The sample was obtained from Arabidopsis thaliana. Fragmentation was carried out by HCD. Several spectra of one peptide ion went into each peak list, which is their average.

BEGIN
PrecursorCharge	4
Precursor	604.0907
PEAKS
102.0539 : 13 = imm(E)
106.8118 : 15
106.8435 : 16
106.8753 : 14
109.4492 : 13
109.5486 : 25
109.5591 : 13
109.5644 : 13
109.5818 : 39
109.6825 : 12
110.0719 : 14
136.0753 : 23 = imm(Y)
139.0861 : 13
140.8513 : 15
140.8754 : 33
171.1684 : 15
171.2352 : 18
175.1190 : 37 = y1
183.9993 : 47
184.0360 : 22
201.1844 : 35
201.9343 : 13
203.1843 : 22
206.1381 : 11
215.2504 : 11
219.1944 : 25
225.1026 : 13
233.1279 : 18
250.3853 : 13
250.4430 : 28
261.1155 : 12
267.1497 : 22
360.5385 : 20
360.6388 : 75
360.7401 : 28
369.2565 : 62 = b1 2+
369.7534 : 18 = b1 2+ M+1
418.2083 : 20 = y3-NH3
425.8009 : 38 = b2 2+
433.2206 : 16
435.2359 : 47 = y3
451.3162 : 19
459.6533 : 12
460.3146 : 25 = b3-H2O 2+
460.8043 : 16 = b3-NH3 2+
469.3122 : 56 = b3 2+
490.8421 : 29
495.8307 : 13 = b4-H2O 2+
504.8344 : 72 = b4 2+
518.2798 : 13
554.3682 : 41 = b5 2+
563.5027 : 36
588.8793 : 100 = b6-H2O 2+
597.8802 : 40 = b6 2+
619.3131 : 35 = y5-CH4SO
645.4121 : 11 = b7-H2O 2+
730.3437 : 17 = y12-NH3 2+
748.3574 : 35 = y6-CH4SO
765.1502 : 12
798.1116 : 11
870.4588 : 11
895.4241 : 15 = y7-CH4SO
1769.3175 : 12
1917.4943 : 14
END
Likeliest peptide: (itraq8)-K(itraq8)ISAVSIFFETM(ox)PYR (secure, 99%)
Molecular formula: C98[13C]14H177N25[15N]2O29S
Calculated monoisotopic mass: 2412.3337 Da
Explained intensity: 46%
Bond coverage: 8 of 14
Order not shown by the fragments: I7-M12, P13-Y14